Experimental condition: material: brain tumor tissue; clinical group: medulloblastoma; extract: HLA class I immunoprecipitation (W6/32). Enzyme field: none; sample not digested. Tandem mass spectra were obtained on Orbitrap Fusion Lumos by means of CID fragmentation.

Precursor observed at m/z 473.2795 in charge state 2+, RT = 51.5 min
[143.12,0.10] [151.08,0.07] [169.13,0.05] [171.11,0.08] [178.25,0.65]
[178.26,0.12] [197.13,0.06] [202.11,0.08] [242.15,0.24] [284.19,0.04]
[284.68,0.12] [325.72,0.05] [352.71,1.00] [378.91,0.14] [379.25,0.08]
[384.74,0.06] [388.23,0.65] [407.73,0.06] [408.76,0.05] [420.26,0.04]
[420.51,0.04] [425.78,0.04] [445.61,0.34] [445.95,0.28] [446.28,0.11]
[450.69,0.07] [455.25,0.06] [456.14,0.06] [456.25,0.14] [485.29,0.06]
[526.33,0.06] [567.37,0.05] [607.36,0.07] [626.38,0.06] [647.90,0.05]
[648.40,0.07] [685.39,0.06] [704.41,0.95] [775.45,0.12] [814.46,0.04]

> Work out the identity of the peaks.
y5: 607.36
y6: 704.41
y6++: 352.71
y7: 775.45
y7++: 388.23
b2: 171.11
b3: 242.15
b8: 814.46
b8++: 407.73
a2: 143.12

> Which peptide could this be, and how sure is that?
GLAPPQHLI
Chance of being right: 99%

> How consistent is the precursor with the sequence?
Theoretical m/z = 473.2795, thus error = +0.1 ppm.